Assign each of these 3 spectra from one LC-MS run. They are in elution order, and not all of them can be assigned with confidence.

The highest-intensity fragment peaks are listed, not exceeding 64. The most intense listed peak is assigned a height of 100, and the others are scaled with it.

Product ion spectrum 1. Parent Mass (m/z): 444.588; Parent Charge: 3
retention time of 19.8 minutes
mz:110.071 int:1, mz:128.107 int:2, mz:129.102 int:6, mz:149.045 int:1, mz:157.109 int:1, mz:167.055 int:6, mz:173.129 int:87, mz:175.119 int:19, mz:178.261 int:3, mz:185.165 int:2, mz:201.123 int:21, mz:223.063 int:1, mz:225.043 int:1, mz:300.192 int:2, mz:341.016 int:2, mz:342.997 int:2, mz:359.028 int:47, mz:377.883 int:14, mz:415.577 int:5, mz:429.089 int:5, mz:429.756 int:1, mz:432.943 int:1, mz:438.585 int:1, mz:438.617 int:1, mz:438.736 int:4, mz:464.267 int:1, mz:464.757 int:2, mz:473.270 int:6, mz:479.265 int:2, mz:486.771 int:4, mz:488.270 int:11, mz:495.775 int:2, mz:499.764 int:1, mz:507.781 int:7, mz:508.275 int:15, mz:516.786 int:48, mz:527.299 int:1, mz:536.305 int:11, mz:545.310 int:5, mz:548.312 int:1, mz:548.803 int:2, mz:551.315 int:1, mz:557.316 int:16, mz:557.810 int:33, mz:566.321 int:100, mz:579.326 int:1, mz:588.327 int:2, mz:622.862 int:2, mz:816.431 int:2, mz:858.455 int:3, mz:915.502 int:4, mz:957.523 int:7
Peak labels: y1-H2O+ at 157.109; a2+ at 173.129; y1+ at 175.119; b2+ at 201.123; b3+ at 300.192; y10+++ at 377.883; y11+++ at 415.577; y7++ at 429.756; prec-H2O+++ at 438.585; y8-H2O++ at 464.267; y8-NH3++ at 464.757; y8++ at 473.270; y9-H2O++ at 507.781; y9-NH3++ at 508.275; y9++ at 516.786; y10-H2O++ at 557.316; y10-NH3++ at 557.810; y10++ at 566.321; b11++ at 579.326; y11++ at 622.862
Suggested sequence: SIVSSSRGQVRR (highly likely)
Modifications: none | Intensity explained: 72% | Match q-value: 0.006 | Order not shown by the fragments: S6-R11

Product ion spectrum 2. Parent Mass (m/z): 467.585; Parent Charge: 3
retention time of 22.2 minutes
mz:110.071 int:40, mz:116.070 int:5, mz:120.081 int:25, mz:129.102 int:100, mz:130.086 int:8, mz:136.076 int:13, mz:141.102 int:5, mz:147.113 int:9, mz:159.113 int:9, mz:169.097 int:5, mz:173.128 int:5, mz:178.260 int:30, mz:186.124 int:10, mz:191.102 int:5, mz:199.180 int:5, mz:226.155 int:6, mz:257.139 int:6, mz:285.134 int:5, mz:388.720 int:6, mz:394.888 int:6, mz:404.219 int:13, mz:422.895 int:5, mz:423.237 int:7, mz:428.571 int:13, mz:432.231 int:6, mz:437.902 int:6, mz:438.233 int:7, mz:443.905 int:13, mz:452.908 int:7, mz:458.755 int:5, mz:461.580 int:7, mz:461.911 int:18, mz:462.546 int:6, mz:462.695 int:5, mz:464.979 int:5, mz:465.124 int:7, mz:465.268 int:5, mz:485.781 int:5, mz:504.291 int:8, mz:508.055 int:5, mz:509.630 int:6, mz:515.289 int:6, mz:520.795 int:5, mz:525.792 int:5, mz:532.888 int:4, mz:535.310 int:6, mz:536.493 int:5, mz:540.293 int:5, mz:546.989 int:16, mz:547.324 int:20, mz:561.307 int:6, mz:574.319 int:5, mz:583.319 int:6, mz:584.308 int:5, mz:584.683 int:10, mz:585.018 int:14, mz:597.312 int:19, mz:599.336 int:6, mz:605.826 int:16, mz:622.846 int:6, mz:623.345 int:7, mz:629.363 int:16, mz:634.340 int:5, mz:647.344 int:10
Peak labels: y1+ at 116.070; F immonium at 120.081; b5-NH3++ at 257.139; b7++ at 388.720; prec-H2O+++ at 461.580; prec-NH3+++ at 461.911; b6+ at 629.363; b12-H2O++ at 634.340
Suggested sequence: KSNISVFTPPDVP (about even)

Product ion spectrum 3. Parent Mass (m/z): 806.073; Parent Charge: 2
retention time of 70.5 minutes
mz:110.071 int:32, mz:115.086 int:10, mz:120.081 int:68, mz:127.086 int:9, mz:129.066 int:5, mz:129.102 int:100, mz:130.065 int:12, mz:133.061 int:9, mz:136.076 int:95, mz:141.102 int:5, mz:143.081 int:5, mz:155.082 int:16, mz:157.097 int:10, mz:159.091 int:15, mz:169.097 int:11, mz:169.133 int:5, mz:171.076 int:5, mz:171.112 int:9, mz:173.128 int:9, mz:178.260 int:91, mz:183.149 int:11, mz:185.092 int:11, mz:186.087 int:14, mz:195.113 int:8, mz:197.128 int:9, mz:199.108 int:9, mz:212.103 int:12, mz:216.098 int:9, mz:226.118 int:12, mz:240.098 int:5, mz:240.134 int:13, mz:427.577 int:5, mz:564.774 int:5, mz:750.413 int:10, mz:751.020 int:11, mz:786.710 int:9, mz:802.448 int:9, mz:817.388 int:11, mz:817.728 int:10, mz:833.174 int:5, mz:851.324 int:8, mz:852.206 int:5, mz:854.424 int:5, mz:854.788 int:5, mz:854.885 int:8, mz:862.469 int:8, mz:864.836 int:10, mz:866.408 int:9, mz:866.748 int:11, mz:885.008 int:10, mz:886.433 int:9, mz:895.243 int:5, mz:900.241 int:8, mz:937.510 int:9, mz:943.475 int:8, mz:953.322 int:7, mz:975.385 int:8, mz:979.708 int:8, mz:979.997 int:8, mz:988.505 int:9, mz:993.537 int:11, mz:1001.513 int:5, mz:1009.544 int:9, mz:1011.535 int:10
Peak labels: none made
Suggested sequence: unidentified

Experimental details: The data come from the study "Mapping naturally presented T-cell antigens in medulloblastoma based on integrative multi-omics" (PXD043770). Origin (species): Homo sapiens. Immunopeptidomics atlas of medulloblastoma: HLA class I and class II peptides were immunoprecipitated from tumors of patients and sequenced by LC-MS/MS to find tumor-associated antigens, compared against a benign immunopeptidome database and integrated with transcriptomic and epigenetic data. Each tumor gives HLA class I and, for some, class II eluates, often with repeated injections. Enzyme field: none; sample not digested. Instrument: Orbitrap Fusion Lumos; fragmentation: HCD.